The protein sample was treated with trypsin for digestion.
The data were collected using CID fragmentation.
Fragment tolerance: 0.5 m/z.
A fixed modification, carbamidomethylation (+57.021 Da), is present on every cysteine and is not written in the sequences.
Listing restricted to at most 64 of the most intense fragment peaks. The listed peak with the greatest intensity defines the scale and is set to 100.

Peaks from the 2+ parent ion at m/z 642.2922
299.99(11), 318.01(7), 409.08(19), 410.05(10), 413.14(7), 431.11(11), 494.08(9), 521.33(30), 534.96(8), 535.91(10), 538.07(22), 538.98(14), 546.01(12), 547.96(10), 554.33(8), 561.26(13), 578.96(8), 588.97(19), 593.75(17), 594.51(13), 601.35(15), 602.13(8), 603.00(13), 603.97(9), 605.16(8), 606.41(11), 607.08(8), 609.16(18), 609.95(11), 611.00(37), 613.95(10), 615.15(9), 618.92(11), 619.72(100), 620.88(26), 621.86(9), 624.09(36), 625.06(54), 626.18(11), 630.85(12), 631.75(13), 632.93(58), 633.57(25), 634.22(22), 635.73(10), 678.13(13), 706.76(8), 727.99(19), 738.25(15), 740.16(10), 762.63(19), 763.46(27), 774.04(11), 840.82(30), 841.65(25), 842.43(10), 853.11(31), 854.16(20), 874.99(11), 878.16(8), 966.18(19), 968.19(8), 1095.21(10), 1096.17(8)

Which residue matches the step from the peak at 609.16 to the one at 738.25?
They sit 129.09 apart, and that matches glutamate (E) (residue mass 129.04).

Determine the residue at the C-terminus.
R = arginine.

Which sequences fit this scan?
TSELDEAEFSR
Confidence: 99%

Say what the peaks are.
299.99 b3-18; 318.01 b3; 409.08 y3; 413.14 b4-18; 431.11 b4; 538.07 y4; 546.01 b5; 609.16 y5; 632.93 p-18^2+; 738.25 y6; 853.11 y7; 854.16 y7 13C; 966.18 y8; 1095.21 y9; 1096.17 y9 13C

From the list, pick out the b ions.
b3, b4 and b5.

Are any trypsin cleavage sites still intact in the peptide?
None.

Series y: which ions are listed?
y3, y4, y5, y6, y7, y8 and y9.

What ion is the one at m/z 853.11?
m/z 853.11 is labelled y7, which refers to the last 7 residues (DEAEFSR), charge 1+.